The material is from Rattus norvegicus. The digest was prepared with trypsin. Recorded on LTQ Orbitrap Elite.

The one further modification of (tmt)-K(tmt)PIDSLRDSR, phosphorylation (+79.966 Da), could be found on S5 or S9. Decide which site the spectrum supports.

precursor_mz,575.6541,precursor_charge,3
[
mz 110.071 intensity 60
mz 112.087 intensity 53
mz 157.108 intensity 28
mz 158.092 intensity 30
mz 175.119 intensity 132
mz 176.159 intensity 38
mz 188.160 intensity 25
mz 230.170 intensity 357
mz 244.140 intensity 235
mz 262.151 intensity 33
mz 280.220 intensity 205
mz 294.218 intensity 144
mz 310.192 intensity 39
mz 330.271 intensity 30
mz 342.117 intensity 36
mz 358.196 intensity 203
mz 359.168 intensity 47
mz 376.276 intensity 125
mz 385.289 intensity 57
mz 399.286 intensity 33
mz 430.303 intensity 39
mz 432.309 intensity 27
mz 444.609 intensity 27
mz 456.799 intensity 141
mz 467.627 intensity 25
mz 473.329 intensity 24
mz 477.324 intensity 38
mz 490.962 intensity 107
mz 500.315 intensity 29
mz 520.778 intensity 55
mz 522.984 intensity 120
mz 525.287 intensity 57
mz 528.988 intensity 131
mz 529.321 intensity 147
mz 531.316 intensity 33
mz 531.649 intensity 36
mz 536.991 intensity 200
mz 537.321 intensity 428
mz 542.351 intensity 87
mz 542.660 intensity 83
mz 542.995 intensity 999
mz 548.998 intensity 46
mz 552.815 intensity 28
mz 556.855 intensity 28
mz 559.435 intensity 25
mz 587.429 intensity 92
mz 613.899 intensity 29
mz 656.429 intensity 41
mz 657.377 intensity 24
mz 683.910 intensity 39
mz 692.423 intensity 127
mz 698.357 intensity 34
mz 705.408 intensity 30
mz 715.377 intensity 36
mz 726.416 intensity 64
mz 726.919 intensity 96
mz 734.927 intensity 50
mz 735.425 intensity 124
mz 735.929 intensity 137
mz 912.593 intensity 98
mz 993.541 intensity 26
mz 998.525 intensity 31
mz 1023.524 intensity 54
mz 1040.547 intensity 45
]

The modified site is S9, giving (tmt)-K(tmt)PIDSLRDS(ph)R. The observation of y2 at 342.117, b5(2+) at 500.315 and b8(2+) at 692.423 is consistent with S9 and inconsistent with S5.

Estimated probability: 99%
Peak assignments:
175.119 y1
342.117 y2
587.429 b1
294.218 b1(2+)
399.286 b3(2+)
912.593 b4
456.799 b4(2+)
500.315 b5(2+)
556.855 b6(2+)
692.423 b8(2+)
157.108 y1-H2O
158.092 y1-NH3
244.140 y2-H3PO4
359.168 y3-H3PO4
358.196 y6-H3PO4(2+)
1040.547 y9-H3PO4
520.778 y9-H3PO4(2+)
683.910 b8-NH3(2+)
559.435 a1
542.995 prec-H3PO4(3+)
112.087 imm. R-NH3
230.170 cleaved tag